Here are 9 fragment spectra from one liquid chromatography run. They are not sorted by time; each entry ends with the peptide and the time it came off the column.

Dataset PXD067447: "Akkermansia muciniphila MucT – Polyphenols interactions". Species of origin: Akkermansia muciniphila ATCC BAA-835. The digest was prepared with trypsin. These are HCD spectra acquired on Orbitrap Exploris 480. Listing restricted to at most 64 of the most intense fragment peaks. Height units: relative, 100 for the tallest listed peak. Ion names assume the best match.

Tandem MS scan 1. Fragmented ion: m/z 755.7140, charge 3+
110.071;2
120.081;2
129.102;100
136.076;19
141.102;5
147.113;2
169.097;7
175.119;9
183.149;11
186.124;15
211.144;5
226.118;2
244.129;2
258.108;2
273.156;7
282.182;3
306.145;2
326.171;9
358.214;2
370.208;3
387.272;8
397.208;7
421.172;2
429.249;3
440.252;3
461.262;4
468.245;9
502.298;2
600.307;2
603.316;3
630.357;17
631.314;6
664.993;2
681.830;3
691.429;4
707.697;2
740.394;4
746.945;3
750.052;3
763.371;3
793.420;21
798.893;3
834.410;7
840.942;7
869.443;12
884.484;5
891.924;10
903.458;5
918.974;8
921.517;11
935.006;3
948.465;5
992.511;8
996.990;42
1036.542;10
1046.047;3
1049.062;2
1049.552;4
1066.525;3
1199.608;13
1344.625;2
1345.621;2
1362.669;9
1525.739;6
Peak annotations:
175.12  y1+
387.27  y3+
502.30  y4+
630.36  y6+
793.42  y7+
921.52  y8+
461.26  y8++
1036.54  y9+
1199.61  y10+
600.31  y10++
1362.67  y11+
1525.74  y12+
763.37  y12++
798.89  y13++
834.41  y14++
891.92  y15++
948.47  y16++
996.99  y17++
664.99  y17+++
707.70  y18+++
273.16  b3+
370.21  b4+
740.39  b8+
903.46  b9+
1066.53  b10+
183.15  int PI-CO
186.12  int GK
211.14  int PI
244.13  int DK
258.11  int DAA
306.15  int AAY
326.17  int PID
397.21  int PIDA
421.17  int DAAY
468.25  int PIDAA
631.31  int PIDAAY
136.08  immonium Y
Top candidate: SGKPIDAAYYYDKYGADIVR
Reliability: very strong
Next best: none
Elution time: 29.6 minutes

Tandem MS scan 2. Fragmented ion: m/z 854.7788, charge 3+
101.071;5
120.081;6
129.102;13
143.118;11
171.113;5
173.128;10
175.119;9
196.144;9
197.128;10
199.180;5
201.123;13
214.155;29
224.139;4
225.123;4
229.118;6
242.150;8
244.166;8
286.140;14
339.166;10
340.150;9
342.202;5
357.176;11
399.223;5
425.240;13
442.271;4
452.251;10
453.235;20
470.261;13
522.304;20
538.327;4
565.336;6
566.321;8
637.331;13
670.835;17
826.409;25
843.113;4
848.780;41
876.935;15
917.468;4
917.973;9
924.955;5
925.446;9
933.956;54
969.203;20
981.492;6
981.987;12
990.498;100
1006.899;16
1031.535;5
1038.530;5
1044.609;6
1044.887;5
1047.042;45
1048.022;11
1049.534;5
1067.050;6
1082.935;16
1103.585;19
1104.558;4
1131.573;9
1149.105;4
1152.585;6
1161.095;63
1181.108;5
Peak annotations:
175.12  y1+
522.30  y4+
637.33  y5+
670.84  y11++
826.41  y14++
876.94  y15++
933.96  y16++
990.50  y17++
1047.04  y18++
1103.59  y19++
1161.10  y20++
242.15  b2+
357.18  b3+
470.26  b4+
924.96  y16-H2O++
925.45  y16-NH3++
981.49  y17-H2O++
981.99  y17-NH3++
1038.53  y18-NH3++
1152.59  y20-NH3++
224.14  b2-H2O+
225.12  b2-NH3+
339.17  b3-H2O+
340.15  b3-NH3+
452.25  b4-H2O+
453.24  b4-NH3+
565.34  b5-H2O+
566.32  b5-NH3+
101.07  a1+
214.16  a2+
848.78  prec-H2O+++
197.13  int PV
201.12  int ID-CO
229.12  int ID
342.20  int IDL
120.08  immonium F
Top candidate: QIDLIINTPVDRTSMIDDSFIR
Reliability: very strong
Next best: none
Elution time: 40.2 minutes

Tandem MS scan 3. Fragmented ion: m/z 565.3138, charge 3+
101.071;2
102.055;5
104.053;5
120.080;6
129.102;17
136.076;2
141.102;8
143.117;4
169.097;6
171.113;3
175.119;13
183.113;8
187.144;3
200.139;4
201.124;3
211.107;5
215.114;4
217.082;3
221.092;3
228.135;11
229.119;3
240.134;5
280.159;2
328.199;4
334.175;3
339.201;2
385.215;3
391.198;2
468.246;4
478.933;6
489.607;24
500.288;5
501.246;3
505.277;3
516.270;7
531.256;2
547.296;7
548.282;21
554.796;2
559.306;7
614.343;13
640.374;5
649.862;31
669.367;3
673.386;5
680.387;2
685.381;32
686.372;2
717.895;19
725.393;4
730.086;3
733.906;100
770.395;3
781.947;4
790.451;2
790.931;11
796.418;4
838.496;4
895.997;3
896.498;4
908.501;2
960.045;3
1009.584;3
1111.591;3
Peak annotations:
175.12  y1+
559.31  y4+
280.16  y4++
500.29  y8++
614.34  y10++
649.86  y11++
685.38  y12++
733.91  y13++
489.61  y13+++
790.93  y14++
228.14  b2+
770.40  y6-NH3+
1111.59  y9-NH3+
725.39  y13-NH3++
211.11  b2-NH3+
200.14  a2+
141.10  int PA-CO
143.12  int AV-CO
169.10  int PA
171.11  int AV
201.12  int VE-CO
229.12  int VE
240.13  int PAA
339.20  int PAAV
468.25  int PAAVE
102.06  immonium E
Top candidate: INPAAVEVLLDNNRR
Reliability: strong
Next best: none
Elution time: 32.4 minutes

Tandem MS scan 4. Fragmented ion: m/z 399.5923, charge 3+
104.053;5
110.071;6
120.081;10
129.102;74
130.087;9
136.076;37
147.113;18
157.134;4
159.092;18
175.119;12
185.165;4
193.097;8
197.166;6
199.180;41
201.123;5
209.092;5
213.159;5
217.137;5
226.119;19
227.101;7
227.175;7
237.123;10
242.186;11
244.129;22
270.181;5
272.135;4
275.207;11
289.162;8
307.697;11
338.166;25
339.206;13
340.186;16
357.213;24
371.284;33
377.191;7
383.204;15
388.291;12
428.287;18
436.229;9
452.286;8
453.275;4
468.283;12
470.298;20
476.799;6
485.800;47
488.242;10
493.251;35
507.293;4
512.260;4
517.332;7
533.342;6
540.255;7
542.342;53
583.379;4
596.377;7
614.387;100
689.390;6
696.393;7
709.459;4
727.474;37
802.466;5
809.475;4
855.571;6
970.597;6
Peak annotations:
147.11  y1+
275.21  y2+
388.29  y3+
517.33  y4+
614.39  y5+
307.70  y5++
727.47  y6+
855.57  y7+
428.29  y7++
970.60  y8+
485.80  y8++
542.34  y9++
227.18  b2+
470.30  b4+
583.38  b5+
809.48  b7+
129.10  y1-H2O+
130.09  y1-NH3+
596.38  y5-H2O+
709.46  y6-H2O+
476.80  y8-H2O++
533.34  y9-H2O++
452.29  b4-H2O+
453.28  b4-NH3+
199.18  a2+
209.09  int PE-H2O
227.10  int PE
242.19  int KL
244.13  int DK
340.19  int LPE
357.21  int LDK
468.28  int KLPE
Top candidate: LLDKLPEIKK
Reliability: very strong
Next best: none
Likely interfering peptide: GYRYYGFNR [z=3] - y1+ 175.12, y2+ 289.16, b3+ 377.19, y3+ 436.23, y4+ 493.25, b4+ 540.26
Elution time: 19.4 minutes

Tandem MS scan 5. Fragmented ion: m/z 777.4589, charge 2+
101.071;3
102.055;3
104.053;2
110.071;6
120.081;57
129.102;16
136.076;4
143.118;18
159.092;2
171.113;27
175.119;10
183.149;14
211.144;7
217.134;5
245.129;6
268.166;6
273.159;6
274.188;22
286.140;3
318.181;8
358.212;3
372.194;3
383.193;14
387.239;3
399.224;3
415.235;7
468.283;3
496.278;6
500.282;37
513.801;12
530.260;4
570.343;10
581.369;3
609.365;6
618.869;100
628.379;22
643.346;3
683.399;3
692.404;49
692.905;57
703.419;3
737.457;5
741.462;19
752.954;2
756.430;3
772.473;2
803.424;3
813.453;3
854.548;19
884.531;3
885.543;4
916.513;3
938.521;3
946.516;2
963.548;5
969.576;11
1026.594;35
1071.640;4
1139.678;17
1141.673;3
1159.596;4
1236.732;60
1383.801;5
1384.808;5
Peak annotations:
175.12  y1+
274.19  y2+
500.28  y4+
628.38  y5+
741.46  y6+
854.55  y7+
969.58  y8+
1026.59  y9+
513.80  y9++
1139.68  y10+
570.34  y10++
1236.73  y11+
618.87  y11++
1383.80  y12+
692.40  y12++
171.11  b2+
318.18  b3+
415.24  b4+
813.45  b8+
683.40  y12-H2O++
143.12  a2+
387.24  a4+
183.15  int PL-CO
211.14  int PL
217.13  int FP-CO
245.13  int FP
268.17  int PLG
286.14  int LGD
358.21  int FPL
383.19  int PLGD
399.22  int LGDL
468.28  int LKPE
496.28  int PLGDL
609.37  int PLGDLL
102.06  immonium E
120.08  immonium F
692.91  y12++ isotope
1384.81  y12+ isotope
Top candidate: AVFPLGDLLKPEVR
Reliability: very strong
Next best: none
Elution time: 39.2 minutes

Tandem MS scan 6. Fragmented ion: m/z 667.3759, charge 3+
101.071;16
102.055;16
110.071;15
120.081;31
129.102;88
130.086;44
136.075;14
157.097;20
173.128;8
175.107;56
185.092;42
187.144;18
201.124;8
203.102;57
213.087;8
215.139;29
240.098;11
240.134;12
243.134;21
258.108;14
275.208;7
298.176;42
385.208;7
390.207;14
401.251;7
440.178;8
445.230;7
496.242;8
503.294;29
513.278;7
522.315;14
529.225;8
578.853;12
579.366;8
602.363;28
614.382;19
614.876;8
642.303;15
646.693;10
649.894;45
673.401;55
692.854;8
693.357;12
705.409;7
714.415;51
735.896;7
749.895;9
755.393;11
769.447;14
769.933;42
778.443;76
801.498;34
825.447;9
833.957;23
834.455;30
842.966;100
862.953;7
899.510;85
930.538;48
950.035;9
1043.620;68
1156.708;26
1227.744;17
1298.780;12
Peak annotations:
390.21  y3+
503.29  y4+
602.36  y5+
673.40  y6+
801.50  y7+
401.25  y7++
930.54  y8+
1043.62  y9+
522.32  y9++
1156.71  y10+
578.85  y10++
1227.74  y11+
614.38  y11++
1298.78  y12+
649.89  y12++
714.42  y13++
778.44  y14++
842.97  y15++
899.51  y16++
950.04  y17++
203.10  b2+
445.23  b4+
705.41  y13-H2O++
769.45  y14-H2O++
769.93  y14-NH3++
833.96  y15-H2O++
834.46  y15-NH3++
185.09  b2-H2O+
298.18  b3-H2O+
175.11  a2+
187.14  int TL-CO
215.14  int TL
240.10  int EQ-H2O
243.13  int LE
258.11  int EQ
385.21  int EAAI
101.07  immonium Q
102.06  immonium E
Top candidate: TTLEQEAAILEKAVIQSR
Reliability: very strong
Next best: none
Elution time: 46.4 minutes

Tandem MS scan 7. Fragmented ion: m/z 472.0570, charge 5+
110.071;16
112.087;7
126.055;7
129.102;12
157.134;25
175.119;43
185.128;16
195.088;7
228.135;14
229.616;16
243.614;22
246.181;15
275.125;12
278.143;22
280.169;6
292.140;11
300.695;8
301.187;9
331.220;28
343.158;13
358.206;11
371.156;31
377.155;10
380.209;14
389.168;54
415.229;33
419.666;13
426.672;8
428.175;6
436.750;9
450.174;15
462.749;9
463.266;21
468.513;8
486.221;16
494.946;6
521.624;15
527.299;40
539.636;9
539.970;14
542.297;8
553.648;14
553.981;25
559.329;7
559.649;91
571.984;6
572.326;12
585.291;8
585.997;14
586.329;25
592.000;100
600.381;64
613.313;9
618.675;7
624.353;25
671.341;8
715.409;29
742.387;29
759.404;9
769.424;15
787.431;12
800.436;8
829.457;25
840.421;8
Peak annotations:
175.12  y1+
331.22  y2+
494.95  y11+++
527.30  y12+++
559.65  y13+++
592.00  y14+++
624.35  y15+++
275.13  b2+
389.17  b3+
195.09  b3++
486.22  b4+
243.61  b4++
292.14  b5++
371.16  b3-H2O+
110.07  immonium H
112.09  immonium R-NH3
Top candidate: HHNPPPPPPRPPHRPQWRR
Reliability: very strong
Next best: none
Elution time: 9.3 minutes

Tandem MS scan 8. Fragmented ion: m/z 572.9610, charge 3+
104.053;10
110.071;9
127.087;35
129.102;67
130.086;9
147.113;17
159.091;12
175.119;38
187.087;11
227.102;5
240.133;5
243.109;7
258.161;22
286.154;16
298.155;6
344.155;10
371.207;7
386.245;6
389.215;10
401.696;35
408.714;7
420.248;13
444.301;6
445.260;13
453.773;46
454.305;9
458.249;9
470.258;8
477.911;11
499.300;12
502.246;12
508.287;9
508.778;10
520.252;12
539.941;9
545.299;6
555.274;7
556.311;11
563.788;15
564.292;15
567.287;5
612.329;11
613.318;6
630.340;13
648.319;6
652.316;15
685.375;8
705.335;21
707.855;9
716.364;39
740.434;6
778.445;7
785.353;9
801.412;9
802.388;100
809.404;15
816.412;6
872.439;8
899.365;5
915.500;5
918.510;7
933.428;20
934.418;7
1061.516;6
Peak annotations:
147.11  y1+
389.22  y4+
520.25  y5+
648.32  y6+
705.34  y7+
802.39  y8+
401.70  y8++
933.43  y9+
1061.52  y10+
652.32  y12++
716.36  y13++
477.91  y13+++
809.40  y14++
539.94  y14+++
286.15  b2+
458.25  b7++
129.10  y1-H2O+
130.09  y1-NH3+
371.21  y4-H2O+
785.35  y8-NH3+
707.86  y13-NH3++
258.16  a2+
567.29  prec-NH3+++
243.11  int NQ
499.30  int KNQK
502.25  int NQKM
104.05  immonium M
159.09  immonium W
Top candidate: VWKNQKMPGQMGNAK
Reliability: very strong
Next best: none
Elution time: 12.0 minutes

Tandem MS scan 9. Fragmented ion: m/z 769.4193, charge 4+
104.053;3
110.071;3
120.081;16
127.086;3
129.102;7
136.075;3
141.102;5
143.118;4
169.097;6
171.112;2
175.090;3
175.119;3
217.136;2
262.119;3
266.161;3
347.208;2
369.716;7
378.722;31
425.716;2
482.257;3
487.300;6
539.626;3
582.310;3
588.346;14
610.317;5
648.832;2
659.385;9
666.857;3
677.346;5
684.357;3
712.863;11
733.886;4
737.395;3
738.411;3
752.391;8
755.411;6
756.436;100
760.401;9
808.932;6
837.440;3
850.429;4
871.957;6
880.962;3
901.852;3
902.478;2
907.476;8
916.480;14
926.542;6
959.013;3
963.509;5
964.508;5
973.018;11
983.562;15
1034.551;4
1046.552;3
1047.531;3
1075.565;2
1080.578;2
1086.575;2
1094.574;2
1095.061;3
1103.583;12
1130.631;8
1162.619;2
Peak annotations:
175.12  y1+
487.30  y5+
588.35  y6+
659.39  y7+
756.44  y8+
378.72  y8++
926.54  y10+
983.56  y11+
1130.63  y12+
266.16  b2+
850.43  b7+
425.72  b7++
963.51  b8+
482.26  b8++
1034.55  b9+
610.32  b11++
666.86  b12++
752.39  b14++
808.93  b15++
539.63  b15+++
837.44  b16++
880.96  b17++
916.48  b18++
973.02  b19++
1046.55  b20++
1103.58  b22++
369.72  y8-H2O++
871.96  b17-H2O++
907.48  b18-H2O++
964.51  b19-NH3++
1094.57  b22-H2O++
1095.06  b22-NH3++
141.10  int PA-CO
143.12  int GI-CO
169.10  int PA
171.11  int GI
262.12  int FGG
104.05  immonium M
110.07  immonium H
120.08  immonium F
Top candidate: HKPNMELIAQGIGNIGSALFGGIPATGAIAR
Reliability: very strong
Next best: none
Elution time: 48.7 minutes